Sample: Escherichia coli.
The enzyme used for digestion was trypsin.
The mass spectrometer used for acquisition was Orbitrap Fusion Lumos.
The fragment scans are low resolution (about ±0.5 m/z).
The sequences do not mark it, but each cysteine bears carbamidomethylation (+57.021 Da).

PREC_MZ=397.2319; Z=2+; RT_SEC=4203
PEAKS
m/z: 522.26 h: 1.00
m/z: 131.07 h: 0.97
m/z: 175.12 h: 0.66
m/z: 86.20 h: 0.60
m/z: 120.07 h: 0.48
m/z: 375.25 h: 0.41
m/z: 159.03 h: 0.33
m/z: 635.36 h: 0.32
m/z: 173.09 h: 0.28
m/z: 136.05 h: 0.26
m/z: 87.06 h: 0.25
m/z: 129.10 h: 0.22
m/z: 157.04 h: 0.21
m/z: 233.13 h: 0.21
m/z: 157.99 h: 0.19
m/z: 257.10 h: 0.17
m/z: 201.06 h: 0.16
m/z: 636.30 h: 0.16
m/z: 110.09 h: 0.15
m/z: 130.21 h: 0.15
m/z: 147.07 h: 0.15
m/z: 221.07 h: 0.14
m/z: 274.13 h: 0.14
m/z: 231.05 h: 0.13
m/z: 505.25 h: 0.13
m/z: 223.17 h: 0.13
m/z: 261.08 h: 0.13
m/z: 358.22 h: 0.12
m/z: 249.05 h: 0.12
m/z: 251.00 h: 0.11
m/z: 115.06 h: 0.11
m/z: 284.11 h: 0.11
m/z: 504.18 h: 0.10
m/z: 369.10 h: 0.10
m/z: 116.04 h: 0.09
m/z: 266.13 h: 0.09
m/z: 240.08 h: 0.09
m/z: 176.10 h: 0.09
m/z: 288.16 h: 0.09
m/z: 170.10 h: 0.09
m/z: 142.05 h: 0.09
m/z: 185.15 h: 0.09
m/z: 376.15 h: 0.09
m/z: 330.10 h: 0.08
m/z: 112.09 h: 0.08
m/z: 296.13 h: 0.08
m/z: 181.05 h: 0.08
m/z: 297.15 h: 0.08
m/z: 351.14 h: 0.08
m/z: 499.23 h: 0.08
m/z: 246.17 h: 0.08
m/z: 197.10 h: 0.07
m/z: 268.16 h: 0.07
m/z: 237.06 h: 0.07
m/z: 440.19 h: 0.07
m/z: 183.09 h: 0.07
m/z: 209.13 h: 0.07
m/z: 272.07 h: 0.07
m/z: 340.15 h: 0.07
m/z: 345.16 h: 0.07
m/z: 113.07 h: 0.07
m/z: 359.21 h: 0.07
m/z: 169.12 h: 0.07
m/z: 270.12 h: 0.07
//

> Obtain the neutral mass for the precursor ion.
Neutral mass = 2 × (m/z − 1.00728) = 792.449 Da.

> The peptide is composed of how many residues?
7 amino acid residues.

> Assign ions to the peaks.
175.12 y1 +R, 274.13 y2 +V, 375.25 y3 +T, 522.26 y4 +F, 635.36 y5 +L, 159.03 b2 +SA, 272.07 b3 +L, 157.04 y1-H2O, 257.10 y2-NH3, 358.22 y3-NH3, 505.25 y4-NH3, 131.07 a2, 86.20 immonium L/I, 120.07 immonium F, 376.15 y3 isotope, 636.30 y5 isotope

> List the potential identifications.
SALFTVR
Confidence: 99%

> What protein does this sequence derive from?
Uncharacterized protein YrdD (yrdD, P45771), residues 4 to 10.

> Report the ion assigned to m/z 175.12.
The peak at m/z 175.12 belongs to y1, i.e. the last residue (R), charge 1+.